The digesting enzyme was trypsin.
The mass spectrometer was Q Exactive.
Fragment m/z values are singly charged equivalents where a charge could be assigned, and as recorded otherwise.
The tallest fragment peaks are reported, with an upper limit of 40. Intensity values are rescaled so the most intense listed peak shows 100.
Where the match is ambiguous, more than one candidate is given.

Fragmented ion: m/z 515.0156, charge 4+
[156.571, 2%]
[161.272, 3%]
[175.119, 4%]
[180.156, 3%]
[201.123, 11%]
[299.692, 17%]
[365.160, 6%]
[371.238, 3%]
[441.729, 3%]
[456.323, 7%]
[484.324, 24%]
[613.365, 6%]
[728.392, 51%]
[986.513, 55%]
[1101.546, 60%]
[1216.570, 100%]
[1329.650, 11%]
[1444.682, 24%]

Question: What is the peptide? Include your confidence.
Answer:
1. RLTLEDLDDSWDRGIPR	almost certain, 99%

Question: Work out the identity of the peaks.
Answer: 175.119 y1, 299.692 y5²⁺, 371.238 b3, 441.729 y7-NH3²⁺, 484.324 b4, 613.365 b5, 728.392 b6, 986.513 y8, 1101.546 y9, 1216.570 y10, 1329.650 y11, 1444.682 y12